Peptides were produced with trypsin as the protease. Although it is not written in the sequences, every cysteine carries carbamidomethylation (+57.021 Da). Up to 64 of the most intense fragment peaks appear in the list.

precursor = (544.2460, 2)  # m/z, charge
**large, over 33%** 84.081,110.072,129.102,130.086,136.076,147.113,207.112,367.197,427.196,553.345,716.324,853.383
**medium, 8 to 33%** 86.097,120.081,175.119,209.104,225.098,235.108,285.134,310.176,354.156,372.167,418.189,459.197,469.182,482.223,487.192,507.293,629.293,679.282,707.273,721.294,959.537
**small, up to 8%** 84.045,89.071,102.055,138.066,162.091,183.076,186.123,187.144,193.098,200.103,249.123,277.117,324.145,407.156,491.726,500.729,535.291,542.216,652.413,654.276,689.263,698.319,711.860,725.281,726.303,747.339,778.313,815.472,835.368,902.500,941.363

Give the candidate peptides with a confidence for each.
SFHSFDGYK
ID confidence: 0.99
Next best: n/a

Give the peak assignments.
147.113 -> y1 | 310.176 -> y2 | 367.197 -> y3 | 482.223 -> y4 | 629.293 -> y5 | 716.324 -> y6 | 853.383 -> y7 | 427.196 -> y7++ | 500.729 -> y8++ | 235.108 -> b2 | 372.167 -> b3 | 459.197 -> b4 | 721.294 -> b6 | 778.313 -> b7 | 129.102 -> y1-H2O | 130.086 -> y1-NH3 | 698.319 -> y6-H2O | 835.368 -> y7-H2O | 418.189 -> y7-H2O++ | 491.726 -> y8-H2O++ | 354.156 -> b3-H2O | 207.112 -> a2 | 225.098 -> HS internal | 285.134 -> FH internal | 407.156 -> SFDG internal | 487.192 -> HSFD internal | 84.081 -> imm(K-NH3) | 110.072 -> imm(H) | 120.081 -> imm(F) | 136.076 -> imm(Y)

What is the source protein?
Cyclase (SMACR_03917, A0A8S9A343), residues 186 to 194.

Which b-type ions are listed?
b2, b3, b4, b6 and b7.